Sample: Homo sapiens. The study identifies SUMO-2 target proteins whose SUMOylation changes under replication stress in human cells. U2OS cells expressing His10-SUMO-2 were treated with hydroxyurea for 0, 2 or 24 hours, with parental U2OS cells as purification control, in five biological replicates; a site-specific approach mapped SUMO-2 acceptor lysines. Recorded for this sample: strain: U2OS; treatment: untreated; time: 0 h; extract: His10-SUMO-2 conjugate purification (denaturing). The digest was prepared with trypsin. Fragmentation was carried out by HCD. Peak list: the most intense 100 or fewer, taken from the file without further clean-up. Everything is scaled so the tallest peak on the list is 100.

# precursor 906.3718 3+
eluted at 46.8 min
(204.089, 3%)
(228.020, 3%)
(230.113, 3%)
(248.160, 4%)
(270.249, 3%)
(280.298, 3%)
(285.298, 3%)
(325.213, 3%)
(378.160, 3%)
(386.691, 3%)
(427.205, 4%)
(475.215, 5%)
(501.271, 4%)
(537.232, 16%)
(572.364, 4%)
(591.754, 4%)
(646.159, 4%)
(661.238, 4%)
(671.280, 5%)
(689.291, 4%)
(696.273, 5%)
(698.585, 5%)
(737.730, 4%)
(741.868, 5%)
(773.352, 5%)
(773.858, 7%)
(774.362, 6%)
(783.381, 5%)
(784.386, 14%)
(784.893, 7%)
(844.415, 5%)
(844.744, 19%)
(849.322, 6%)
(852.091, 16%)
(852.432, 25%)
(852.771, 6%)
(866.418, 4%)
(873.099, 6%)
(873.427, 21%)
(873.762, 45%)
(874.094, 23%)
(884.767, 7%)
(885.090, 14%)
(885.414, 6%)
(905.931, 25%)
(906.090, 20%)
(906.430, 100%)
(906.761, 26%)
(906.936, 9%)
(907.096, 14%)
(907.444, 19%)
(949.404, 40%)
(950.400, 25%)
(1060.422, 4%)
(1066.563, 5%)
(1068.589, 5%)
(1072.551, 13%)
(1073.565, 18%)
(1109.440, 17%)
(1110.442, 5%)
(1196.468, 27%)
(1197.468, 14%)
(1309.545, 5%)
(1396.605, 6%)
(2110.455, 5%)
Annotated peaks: 248.160 y2 +TK, 537.232 y4 +C(+57.02)E, 949.404 y7 +PWE, 475.215 y7^2+, 1109.440 y8 +C(+57.02), 1196.468 y9 +S, 1309.545 y10 +L, 1396.605 y11 +S, 689.291 b6, 849.322 b7 +C(+57.02), 671.280 b6-H2O, 1060.422 b9-H2O, 696.273 b12-NH3^2+, 950.400 y7 13C, 1110.442 y8 13C, 1197.468 y9 13C
Candidate: YDHTTAC(+57.02)TQQDSLSC(+57.02)PWEC(+57.02)ETK
Confidence: 90%
Also possible: -
Formula: C111H165N31O43S3; Calculated monoisotopic mass: 2716.0840 Da; Precursor error: +3.5 ppm; Explained intensity: 25%; Bonds covered: 9 of 21; Taxon: Homo sapiens; Neutral mass: 2716.094 Da; Stretches of unproven order: Y1-A6, T8-D11, P16-E18, C19-E20, T21-K22